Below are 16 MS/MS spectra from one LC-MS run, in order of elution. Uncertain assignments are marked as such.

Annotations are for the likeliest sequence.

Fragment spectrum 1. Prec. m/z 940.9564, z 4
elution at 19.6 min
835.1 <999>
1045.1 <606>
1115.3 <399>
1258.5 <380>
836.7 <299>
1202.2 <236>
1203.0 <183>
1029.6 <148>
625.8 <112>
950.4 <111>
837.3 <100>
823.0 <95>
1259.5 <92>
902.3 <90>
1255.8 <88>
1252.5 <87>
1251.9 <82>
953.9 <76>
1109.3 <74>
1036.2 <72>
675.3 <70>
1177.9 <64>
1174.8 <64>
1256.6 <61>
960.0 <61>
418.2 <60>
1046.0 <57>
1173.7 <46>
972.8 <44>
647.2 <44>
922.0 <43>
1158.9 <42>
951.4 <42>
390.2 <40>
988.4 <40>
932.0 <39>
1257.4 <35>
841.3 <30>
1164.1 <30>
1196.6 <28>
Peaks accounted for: 837.3 (y9), 950.4 (y10 +P[Oxidation]), 625.8 (y13(2+) +SGR), 960.0 (y20(2+)), 988.4 (y21(2+) +G), 1045.1 (y22(2+) +P[Oxidation]), 1252.5 (y24(2+) +GK[TMT6plex]), 835.1 (y24(3+)), 1029.6 (y31(3+)), 1115.3 (y34(3+) +P[Oxidation]GS), 418.2 (b2 +[TMT6plex]-GM), 675.3 (b5 +P[Oxidation]GS), 1258.5 (b12), 836.7 (b14(2+) +GK[TMT6plex]), 922.0 (b16(2+) +P[Oxidation]G), 1255.8 (b23(2+)), 390.2 (a2), 902.3 (y19-H2O(2+) or y26(3+)), 951.4 (y10+i), 1259.5 (b12+i)
Peptide: [TMT6plex]-GMP[Oxidation]GSPGGP[Oxidation]GSDGK[TMT6plex]P[Oxidation]GPP[Oxidation]GSQGESGRP[Oxidation]GPP[Oxidation]GPSGPR (prob. 25%); [TMT6plex]-GMP[Oxidation]GSP[Oxidation]GGPGSDGK[TMT6plex]P[Oxidation]GP[Oxidation]PGSQGESGRP[Oxidation]GPP[Oxidation]GPSGPR (prob. 10%)

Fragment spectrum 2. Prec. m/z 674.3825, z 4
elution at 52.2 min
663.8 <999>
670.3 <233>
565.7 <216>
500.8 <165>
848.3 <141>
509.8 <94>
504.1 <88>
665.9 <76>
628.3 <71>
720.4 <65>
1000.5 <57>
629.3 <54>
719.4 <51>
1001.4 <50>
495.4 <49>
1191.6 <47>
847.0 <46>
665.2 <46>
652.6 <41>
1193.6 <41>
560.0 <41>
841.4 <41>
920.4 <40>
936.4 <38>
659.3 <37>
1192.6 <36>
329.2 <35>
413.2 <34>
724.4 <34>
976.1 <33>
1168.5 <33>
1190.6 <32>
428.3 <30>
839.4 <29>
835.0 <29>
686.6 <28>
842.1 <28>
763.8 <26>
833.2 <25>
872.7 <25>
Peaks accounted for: 1000.5 (y10), 500.8 (y10(2+)), 1168.5 (y12 +PA), 719.4 (y14(2+) +LR), 847.0 (y17(2+) +APS), 976.1 (y19(2+) +EE), 848.3 (b11(2+)), 565.7 (b11(3+)), 670.3 (p-H2O(4+))
Peptide: [TMT6plex]-K[TMT6plex]R[Deamidated]EEAPSLRPAPPPISGGGYR (prob. 30%)

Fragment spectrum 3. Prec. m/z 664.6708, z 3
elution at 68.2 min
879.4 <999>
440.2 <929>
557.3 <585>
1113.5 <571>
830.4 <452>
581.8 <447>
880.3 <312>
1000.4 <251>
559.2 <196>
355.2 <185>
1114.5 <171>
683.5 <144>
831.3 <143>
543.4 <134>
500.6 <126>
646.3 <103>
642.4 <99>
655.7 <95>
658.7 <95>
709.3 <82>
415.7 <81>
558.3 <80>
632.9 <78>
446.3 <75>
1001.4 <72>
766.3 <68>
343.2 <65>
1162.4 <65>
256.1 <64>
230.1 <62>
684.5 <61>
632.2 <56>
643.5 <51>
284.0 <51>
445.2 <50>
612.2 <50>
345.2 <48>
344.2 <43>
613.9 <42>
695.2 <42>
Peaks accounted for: 345.2 (y3 +P[Oxidation]GR), 612.2 (y6 +P[Oxidation]GP), 709.3 (y7 +P), 355.2 (y7(2+)), 766.3 (y8 +G), 879.4 (y9 +P[Oxidation]), 440.2 (y9(2+)), 1162.4 (y12 +P[Oxidation]GL), 581.8 (y12(2+)), 655.7 (y13(2+) +F), 830.4 (b6), 415.7 (b6(2+)), 1000.4 (b8 +P[Oxidation]G), 500.6 (b8(2+)), 1113.5 (b9 +L), 557.3 (b9(2+)), 613.9 (b10(2+) +P[Oxidation]), 642.4 (b11(2+) +G), 646.3 (y13-H2O(2+)), 658.7 (p-H2O(3+)), 831.3 (b6+i), 880.3 (y9+i), 1001.4 (b8+i), 1114.5 (b9+i)
Peptide: [TMT6plex]-EGPP[Oxidation]GFP[Oxidation]GLP[Oxidation]GPP[Oxidation]GPP[Oxidation]GR (prob. 65%)

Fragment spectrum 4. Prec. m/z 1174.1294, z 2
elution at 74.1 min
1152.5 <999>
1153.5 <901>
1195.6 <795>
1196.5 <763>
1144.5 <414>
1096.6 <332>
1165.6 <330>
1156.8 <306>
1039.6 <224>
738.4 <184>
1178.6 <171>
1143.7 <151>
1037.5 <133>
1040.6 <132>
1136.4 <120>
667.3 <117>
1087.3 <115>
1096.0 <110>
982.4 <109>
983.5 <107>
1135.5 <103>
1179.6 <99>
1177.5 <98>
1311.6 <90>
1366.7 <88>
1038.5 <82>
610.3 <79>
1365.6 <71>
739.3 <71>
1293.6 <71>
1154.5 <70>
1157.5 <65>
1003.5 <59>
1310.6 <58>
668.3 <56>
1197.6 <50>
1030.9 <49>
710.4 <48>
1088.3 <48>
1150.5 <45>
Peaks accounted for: 982.4 (y10), 1195.6 (y12 +GR), 1310.6 (y13 +D), 1003.5 (y21(2+)), 610.3 (b4), 667.3 (b5 +G), 738.4 (b6 +A), 1037.5 (b9 +P[Oxidation]GE), 1152.5 (b10 +D), 1365.6 (b12 +GR), 1177.5 (y12-H2O), 1178.6 (y12-NH3), 1293.6 (y13-NH3), 1135.5 (b10-NH3), 710.4 (a6), 668.3 (b5+i), 739.3 (b6+i), 1038.5 (b9+i), 1153.5 (b10+i), 1179.6 (y12-NH3+i)
Peptide: [TMT6plex]-LGPLGAP[Oxidation]GEDGRP[Oxidation]GPP[Oxidation]GSIGIR (prob. 35%)

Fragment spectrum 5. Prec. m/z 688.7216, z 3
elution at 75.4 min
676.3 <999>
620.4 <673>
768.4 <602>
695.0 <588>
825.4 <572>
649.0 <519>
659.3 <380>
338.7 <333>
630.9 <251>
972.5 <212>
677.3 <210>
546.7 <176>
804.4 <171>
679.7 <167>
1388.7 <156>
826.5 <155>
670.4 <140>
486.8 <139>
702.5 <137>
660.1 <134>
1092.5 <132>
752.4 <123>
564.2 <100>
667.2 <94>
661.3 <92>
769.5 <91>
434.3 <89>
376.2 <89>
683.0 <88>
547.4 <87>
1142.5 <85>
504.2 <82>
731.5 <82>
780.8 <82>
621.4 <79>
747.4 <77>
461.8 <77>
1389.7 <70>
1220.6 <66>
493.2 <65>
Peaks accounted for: 376.2 (y1 +K[TMT6plex]), 676.3 (y4 +NGE), 338.7 (y4(2+)), 747.4 (y5 +A), 804.4 (y6 +G), 972.5 (y8 +PA), 486.8 (y8(2+)), 1142.5 (y10 +P[Oxidation]G), 620.4 (y11(2+) +P), 649.0 (y12(2+) +G), 768.4 (b6), 825.4 (b7 +G), 461.8 (b8(2+) +P), 1092.5 (b10 +P[Oxidation]G), 546.7 (b10(2+)), 630.9 (b12(2+) +PA), 659.3 (b13(2+) +G), 1388.7 (b14 +A), 695.0 (b14(2+)), 780.8 (b16(2+) +NG), 683.0 (p-H2O(3+)), 677.3 (y4+i), 769.5 (b6+i), 826.5 (b7+i), 1389.7 (b14+i)
Peptide: [TMT6plex]-GLTGPIGPP[Oxidation]GPAGANGEK[TMT6plex] (prob. 40%)

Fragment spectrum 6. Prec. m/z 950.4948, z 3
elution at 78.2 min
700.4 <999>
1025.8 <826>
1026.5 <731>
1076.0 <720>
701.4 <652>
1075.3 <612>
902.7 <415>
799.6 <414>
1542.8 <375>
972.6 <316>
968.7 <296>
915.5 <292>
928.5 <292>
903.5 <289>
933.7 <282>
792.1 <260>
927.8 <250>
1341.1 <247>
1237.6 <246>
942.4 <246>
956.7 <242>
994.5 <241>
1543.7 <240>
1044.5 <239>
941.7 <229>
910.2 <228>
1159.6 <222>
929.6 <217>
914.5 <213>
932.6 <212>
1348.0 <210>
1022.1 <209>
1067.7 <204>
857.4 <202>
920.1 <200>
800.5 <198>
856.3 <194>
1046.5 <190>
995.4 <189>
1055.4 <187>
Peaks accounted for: 700.4 (y4), 799.6 (y5 +V), 914.5 (y6 +D), 792.1 (y12(2+)), 928.5 (y14(2+) +IC[Carbamidomethyl]), 994.5 (b4), 902.7 (b11(2+)), 968.7 (b12(2+) +M), 1025.8 (b13(2+) +D), 1075.3 (b14(2+) +V), 1237.6 (b17(2+) +PNI), 800.5 (y5+i), 995.4 (b4+i)
Peptide: [TMT6plex]-K[TMT6plex]YEDIC[Carbamidomethyl]PSTHN[Deamidated]MDVPNIK[TMT6plex] (prob. 20%); [TMT6plex]-K[TMT6plex]YEDIC[Carbamidomethyl]PSTHNMDVPN[Deamidated]IK[TMT6plex] (prob. 5%)

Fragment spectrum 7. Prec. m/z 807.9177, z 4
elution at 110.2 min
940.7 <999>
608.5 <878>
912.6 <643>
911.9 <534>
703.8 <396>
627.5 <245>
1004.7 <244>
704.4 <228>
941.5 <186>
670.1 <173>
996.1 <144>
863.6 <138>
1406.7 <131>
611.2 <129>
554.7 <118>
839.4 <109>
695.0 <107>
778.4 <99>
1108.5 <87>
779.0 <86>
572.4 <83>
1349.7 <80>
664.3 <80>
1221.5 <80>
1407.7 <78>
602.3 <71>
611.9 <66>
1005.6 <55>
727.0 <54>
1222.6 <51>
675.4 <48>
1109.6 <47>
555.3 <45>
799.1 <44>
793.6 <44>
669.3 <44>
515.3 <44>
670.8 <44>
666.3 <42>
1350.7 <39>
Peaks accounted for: 778.4 (y15(2+)), 863.6 (y17(2+) +P[Oxidation]G), 911.9 (y18(2+) +P), 608.5 (y18(3+)), 940.7 (y19(2+) +G), 627.5 (y19(3+)), 1004.7 (y20(2+) +Q), 670.1 (y20(3+)), 727.0 (y22(3+) +GL), 515.3 (b3 +[TMT6plex]-GLD), 572.4 (b4 +G), 669.3 (b5 +P), 839.4 (b7 +P[Oxidation]G), 1108.5 (b10 +PDG), 554.7 (b10(2+)), 1221.5 (b11 +L), 1349.7 (b12 +Q), 675.4 (b12(2+)), 1406.7 (b13 +G), 703.8 (b13(2+)), 1109.6 (b10+i), 1222.6 (b11+i), 1350.7 (b12+i), 1407.7 (b13+i)
Peptide: [TMT6plex]-GLDGPP[Oxidation]GPDGLQGPP[Oxidation]GPP[Oxidation]GTSSVAHGFLITR (prob. 35%)

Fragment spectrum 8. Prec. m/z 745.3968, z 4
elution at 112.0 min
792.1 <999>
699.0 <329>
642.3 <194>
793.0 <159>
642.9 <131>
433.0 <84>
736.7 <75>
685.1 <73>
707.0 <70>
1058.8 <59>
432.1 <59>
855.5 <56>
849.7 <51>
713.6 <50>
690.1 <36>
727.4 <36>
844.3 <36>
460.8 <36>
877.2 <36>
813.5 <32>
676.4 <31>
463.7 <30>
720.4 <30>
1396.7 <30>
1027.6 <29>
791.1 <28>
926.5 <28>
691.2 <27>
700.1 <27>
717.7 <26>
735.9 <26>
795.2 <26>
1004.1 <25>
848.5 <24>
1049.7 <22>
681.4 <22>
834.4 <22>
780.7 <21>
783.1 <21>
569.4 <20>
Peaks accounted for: 433.0 (y2 +GK[TMT6plex]), 432.1 (y6(2+)), 460.8 (y7(2+) +G), 792.1 (y14(2+)), 848.5 (y15(2+) +L), 685.1 (b5), 855.5 (b7 +GI), 926.5 (b8 +A), 642.3 (b12(2+)), 1396.7 (b13 +L), 699.0 (b13(2+))
Peptide: [TMT6plex]-GDIGIGIAGENGLP[Oxidation]GPP[Oxidation]GPQGPP[Oxidation]GYGK[TMT6plex] (prob. 30%)

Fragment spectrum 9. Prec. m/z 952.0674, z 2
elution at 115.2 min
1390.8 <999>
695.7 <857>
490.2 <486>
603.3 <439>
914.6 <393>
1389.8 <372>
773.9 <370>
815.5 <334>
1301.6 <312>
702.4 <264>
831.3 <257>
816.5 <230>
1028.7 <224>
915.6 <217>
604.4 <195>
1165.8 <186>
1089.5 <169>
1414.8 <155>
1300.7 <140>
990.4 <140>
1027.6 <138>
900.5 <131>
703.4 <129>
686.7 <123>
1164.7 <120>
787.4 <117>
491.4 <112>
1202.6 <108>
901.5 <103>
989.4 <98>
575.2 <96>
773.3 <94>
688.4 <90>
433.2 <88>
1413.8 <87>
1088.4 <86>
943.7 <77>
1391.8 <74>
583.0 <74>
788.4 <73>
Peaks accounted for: 433.2 (y2 +GK[TMT6plex]), 490.2 (y3 +G), 603.3 (y4 +L), 702.4 (y5 +V), 815.5 (y6 +L), 914.6 (y7 +V), 1027.6 (y8 +L), 1164.7 (y9 +H), 583.0 (y9(2+)), 1389.8 (y11 +PQ), 695.7 (y11(2+)), 773.9 (y13(2+) +GV), 989.4 (b9), 1088.4 (b10 +V), 1300.7 (b12 +LV), 1413.8 (b13 +L), 943.7 (p-NH3(2+)), 491.4 (y3+i), 604.4 (y4+i), 703.4 (y5+i), 915.6 (y7+i)
Peptide: IEDGVPQHLVLVLGGK[TMT6plex] (prob. 99%)
Chemical formula: C84[13C]4H148N21[15N]O24; Residues whose order the peaks leave open: I1-D3, G4-V5, P6-Q7, G15-K16

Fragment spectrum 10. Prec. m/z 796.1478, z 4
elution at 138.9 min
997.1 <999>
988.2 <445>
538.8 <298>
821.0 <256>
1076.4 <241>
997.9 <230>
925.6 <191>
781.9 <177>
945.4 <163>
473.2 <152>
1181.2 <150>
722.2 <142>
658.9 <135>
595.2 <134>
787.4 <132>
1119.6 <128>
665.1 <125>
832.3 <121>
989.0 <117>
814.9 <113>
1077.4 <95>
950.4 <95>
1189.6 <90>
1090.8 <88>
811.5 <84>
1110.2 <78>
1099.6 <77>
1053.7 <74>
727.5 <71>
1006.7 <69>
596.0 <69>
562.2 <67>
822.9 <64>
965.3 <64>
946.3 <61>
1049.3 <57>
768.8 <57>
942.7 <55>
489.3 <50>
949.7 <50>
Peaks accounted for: 562.2 (y5), 722.2 (y6 +C[Carbamidomethyl]), 997.1 (y18(2+)), 1053.7 (y19(2+) +L), 832.3 (b5), 945.4 (b6 +L), 473.2 (b6(2+)), 1076.4 (b7 +M), 538.8 (b7(2+)), 1189.6 (b8 +L), 595.2 (b8(2+)), 814.9 (b12(2+)), 1099.6 (b18(2+)), 1181.2 (b19(2+) +Y), 988.2 (y18-H2O(2+)), 1110.2 (y20-H2O(2+)), 665.1 (y18(3+) or y12(2+)), 946.3 (b6+i), 1077.4 (b7+i)
Peptide: [TMT6plex]-LEN[Deamidated]NMLMLPSVRPQDAGTYVC[Carbamidomethyl]TATNR (prob. 45%); [TMT6plex]-LENN[Deamidated]MLMLPSVRPQDAGTYVC[Carbamidomethyl]TATNR (prob. 40%)

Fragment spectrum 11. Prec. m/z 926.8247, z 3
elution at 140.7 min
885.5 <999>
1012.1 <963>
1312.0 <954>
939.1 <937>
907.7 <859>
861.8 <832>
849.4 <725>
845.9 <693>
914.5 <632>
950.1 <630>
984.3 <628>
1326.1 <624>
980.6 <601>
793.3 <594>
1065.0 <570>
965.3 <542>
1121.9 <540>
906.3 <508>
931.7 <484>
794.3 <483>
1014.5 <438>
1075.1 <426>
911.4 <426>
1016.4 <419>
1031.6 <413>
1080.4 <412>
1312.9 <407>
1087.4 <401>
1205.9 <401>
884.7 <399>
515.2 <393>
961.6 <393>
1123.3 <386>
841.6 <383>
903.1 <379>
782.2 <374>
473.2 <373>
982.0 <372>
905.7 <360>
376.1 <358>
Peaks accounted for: no assignments
Peptide: no confident match

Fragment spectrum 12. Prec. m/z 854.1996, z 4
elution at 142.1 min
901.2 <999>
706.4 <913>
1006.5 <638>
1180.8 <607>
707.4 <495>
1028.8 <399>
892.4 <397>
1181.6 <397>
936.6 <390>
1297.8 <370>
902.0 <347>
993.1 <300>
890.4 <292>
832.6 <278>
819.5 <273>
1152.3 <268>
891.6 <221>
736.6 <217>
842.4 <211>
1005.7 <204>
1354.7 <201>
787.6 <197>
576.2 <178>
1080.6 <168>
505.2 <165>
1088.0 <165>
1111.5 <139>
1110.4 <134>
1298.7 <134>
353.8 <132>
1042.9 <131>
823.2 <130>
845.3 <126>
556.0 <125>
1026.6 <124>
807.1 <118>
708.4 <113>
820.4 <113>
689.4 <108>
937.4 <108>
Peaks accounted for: 706.4 (y6), 353.8 (y6(2+)), 819.5 (y7 +L), 890.4 (y8 +A), 1110.4 (y10 +GY), 556.0 (y10(2+)), 807.1 (y14(2+)), 736.6 (y20(3+)), 832.6 (b6), 901.2 (b16(2+)), 1006.5 (b18(2+) +PI), 1088.0 (b19(2+) +Y), 1152.3 (b20(2+) +E), 1180.8 (b21(2+) +G), 1297.8 (b23(2+) +YA), 689.4 (y6-NH3), 842.4 (b15-H2O(2+)), 707.4 (y6+i), 820.4 (y7+i)
Peptide: [TMT6plex]-TTGIVMDSGDGVTHTVPIYEGYALPHAILR at M+1 (prob. 80%)

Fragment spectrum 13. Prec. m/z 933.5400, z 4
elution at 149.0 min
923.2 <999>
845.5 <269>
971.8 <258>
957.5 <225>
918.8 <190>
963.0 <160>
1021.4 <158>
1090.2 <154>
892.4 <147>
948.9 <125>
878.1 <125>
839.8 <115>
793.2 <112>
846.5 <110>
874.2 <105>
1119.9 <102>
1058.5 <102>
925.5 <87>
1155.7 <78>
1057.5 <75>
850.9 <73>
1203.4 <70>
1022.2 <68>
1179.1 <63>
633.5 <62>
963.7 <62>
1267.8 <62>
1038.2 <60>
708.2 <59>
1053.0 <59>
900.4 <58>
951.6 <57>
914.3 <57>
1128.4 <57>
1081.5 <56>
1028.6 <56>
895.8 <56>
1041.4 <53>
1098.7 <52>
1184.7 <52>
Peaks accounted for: 845.5 (y6), 1057.5 (y8 +PD), 708.2 (y9(2+) +K[TMT6plex]), 793.2 (y11(2+) +VA), 971.8 (y14(2+) +ELD), 1021.4 (y15(2+) +V), 1203.4 (y18(2+) +QVH), 1041.4 (b7), 846.5 (y6+i)
Peptide: [TMT6plex]-ELQEQLARQQVHVELDVAK[TMT6plex]PDLTAALK[TMT6plex] at M+1 (prob. 15%); [TMT6plex]-ELQEQLAR[Deamidated]QQVHVELDVAK[TMT6plex]PDLTAALK[TMT6plex] (prob. 5%); [TMT6plex]-ELQEQLARQ[Deamidated]QVHVELDVAK[TMT6plex]PDLTAALK[TMT6plex] (prob. 5%); [TMT6plex]-ELQEQLARQQ[Deamidated]VHVELDVAK[TMT6plex]PDLTAALK[TMT6plex] (prob. 5%)

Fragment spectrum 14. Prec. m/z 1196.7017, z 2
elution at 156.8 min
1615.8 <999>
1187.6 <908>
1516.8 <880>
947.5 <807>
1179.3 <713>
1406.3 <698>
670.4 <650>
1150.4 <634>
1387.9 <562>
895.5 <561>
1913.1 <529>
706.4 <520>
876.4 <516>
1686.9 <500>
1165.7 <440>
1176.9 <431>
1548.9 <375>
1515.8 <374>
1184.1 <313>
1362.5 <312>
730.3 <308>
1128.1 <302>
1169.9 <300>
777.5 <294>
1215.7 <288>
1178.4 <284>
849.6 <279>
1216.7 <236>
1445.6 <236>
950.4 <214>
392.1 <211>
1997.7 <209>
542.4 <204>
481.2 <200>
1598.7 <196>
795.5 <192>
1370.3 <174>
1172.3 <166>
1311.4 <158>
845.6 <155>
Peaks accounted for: 730.3 (y4), 845.6 (y5 +N[Deamidated]), 1445.6 (y10), 1516.8 (y11 +A), 1615.8 (y12 +V), 1686.9 (y13 +A), 1913.1 (y15 +LL), 706.4 (b4), 777.5 (b5 +A), 876.4 (b6 +V), 947.5 (b7 +A), 1598.7 (y12-NH3), 1187.6 (p-H2O(2+))
Peptide: [TMT6plex]-HILLAVANDEELN[Deamidated]QLLK[TMT6plex] (prob. 75%); [TMT6plex]-HILLAVANDEELNQ[Deamidated]LLK[TMT6plex] (prob. 20%)

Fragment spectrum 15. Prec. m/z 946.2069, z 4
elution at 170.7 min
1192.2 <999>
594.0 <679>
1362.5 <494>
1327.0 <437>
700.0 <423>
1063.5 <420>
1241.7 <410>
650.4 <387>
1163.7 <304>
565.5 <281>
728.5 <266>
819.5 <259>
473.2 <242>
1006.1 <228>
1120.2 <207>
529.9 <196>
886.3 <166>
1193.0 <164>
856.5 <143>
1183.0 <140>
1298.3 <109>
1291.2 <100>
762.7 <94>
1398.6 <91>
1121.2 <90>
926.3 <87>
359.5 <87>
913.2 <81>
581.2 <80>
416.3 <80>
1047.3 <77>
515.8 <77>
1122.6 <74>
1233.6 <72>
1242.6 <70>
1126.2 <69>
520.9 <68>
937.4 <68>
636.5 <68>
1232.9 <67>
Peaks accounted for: 856.5 (y8), 1163.7 (y21(2+)), 1192.2 (y22(2+) +G), 1241.7 (y23(2+) +V), 1327.0 (y25(2+) +GL), 1362.5 (y26(2+) +A), 581.2 (b3 +[TMT6plex]-TYS), 359.5 (b4(2+) +H), 416.3 (b5(2+) +L), 473.2 (b6(2+) +N), 529.9 (b7(2+) +I), 594.0 (b9(2+) +AG), 650.4 (b10(2+) +L), 700.0 (b11(2+) +V), 728.5 (b12(2+) +G), 886.3 (b15(2+) +SID), 1183.0 (b20(2+)), 1291.2 (b22(2+) +TD), 565.5 (b8(2+) or y5-H2O)
Peptide: [TMT6plex]-TYSHLNIAGLVGSIDN[Deamidated]DFC[Carbamidomethyl]GTDMTIGTDSALHR (prob. 35%)

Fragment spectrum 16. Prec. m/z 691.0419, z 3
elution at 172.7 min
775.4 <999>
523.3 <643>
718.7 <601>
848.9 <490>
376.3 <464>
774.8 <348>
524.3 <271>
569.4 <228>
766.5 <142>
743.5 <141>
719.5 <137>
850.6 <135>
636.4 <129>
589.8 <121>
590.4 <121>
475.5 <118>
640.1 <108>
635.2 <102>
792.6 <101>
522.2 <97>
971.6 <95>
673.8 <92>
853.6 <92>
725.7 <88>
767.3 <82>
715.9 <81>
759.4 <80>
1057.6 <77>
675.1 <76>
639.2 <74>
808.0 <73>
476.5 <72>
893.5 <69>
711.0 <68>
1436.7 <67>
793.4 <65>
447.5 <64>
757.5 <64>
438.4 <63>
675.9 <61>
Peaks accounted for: 376.3 (y1 +K[TMT6plex]), 523.3 (y2 +F), 636.4 (y3 +L), 1436.7 (y11), 775.4 (y12(2+) +I), 522.2 (b5), 635.2 (b6 +I), 774.8 (b15(2+)), 589.8 (y8(2+) or b12(2+)), 718.7 (b14(2+) or y11(2+)), 848.9 (y13(2+) or b16(2+)), 524.3 (y2+i)
Peptide: MAATFIGNSTAIQELFK[TMT6plex] (prob. 99%)
Chemical formula: C91[13C]4H152N21[15N]O27S; Residues whose order the peaks leave open: M1-F5, G7-E14

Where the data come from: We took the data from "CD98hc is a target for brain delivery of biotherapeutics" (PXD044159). Derived from Homo sapiens. Proteolysis: trypsin. MS2 spectra: CID, acquired on Orbitrap Fusion. Fragment m/z values are accurate only to about 0.5.